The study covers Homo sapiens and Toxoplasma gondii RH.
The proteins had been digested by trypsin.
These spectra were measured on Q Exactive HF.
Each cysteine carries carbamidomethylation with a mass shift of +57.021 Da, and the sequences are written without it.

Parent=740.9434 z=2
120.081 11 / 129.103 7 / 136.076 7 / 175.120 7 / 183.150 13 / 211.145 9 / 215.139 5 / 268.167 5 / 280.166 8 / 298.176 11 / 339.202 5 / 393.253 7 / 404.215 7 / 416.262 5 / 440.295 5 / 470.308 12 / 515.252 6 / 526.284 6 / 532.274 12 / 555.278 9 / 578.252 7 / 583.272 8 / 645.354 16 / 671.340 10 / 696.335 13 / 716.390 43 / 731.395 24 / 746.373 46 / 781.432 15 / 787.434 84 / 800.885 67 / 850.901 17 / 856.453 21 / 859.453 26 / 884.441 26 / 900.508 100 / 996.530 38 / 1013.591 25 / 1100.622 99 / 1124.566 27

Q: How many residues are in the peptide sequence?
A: Length: 15 residues.

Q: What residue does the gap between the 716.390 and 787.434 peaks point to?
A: A difference of 71.044 is observed; it matches alanine (A), residue mass 71.037.

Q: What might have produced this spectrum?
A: GLPLSILAALQAADK [0.99]

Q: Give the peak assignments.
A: y4+ = 404.215, y5+ = 532.274, y6+ = 645.354, y7+ = 716.390, y8+ = 787.434, y9+ = 900.508, y10+ = 1013.591, y11+ = 1100.622, b3+ = 268.167, y1-H2O+ = 129.103, y5-NH3+ = 515.252, int LP-CO = 183.150, int LP = 211.145, int PLS-H2O = 280.166, int PLS = 298.176

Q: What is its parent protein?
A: TPR domain-containing protein (BN1205_096470, A0A125YM70, Toxoplasma gondii), residues 242 to 256.

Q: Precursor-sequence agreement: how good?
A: Calc. m/z 740.9403, error +4.2 ppm.